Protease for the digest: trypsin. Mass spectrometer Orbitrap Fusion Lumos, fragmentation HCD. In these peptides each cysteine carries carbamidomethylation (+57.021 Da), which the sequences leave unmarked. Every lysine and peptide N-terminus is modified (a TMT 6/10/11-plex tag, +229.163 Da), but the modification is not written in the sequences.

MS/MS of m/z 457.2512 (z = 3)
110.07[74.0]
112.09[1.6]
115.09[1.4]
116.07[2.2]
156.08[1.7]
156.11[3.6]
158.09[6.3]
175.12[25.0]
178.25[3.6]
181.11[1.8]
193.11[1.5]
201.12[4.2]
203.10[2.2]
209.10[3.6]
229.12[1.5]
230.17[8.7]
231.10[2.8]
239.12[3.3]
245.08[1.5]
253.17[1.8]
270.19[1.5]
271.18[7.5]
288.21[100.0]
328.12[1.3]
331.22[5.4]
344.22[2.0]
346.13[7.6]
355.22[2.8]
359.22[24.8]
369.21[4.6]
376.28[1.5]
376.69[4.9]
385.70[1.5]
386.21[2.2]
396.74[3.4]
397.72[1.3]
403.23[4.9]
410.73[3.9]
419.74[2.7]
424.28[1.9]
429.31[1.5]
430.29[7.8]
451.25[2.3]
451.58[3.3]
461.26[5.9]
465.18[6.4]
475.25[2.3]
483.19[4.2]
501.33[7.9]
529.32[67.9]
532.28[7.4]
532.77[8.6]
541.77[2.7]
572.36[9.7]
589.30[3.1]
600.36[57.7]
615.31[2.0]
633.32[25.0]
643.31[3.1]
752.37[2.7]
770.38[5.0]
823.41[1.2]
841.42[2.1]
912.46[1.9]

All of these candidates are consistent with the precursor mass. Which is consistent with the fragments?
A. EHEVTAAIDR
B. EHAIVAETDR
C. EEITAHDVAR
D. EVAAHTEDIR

EVAAHTEDIR (D).

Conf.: very strong
Matched peaks: immonium H at 110.07; immonium R-NH3 at 112.09; y1-NH3 at 158.09; y1 at 175.12; internal AH-CO at 181.11; internal DI-CO at 201.12; internal TE-CO at 203.10; internal AH at 209.10; internal DI at 229.12; tag ion at 230.17; internal TE at 231.10; internal HT at 239.12; internal ED at 245.08; y2-H2O at 270.19; y2-NH3 at 271.18; y2 at 288.21; internal TED-H2O at 328.12; a1 at 331.22; internal TED at 346.13; b1 at 359.22; b5²⁺ at 369.21; y6-H2O²⁺ at 376.69; y6²⁺ at 385.70; y3-NH3 at 386.21; y3 at 403.23; b6-H2O²⁺ at 410.73; b6²⁺ at 419.74; a2 at 430.29; parent-H2O³⁺ at 451.25; parent-H2O³⁺ 13C at 451.58; b7-H2O²⁺ at 475.25; internal HTED at 483.19; a3 at 501.33; b3 at 529.32; y4 at 532.28; b8-H2O²⁺ at 532.77; b8²⁺ at 541.77; a4 at 572.36; b4 at 600.36; y5-H2O at 615.31; y5 at 633.32; y6-H2O at 752.37; y6 at 770.38; y7-H2O at 823.41; y7 at 841.42; y8 at 912.46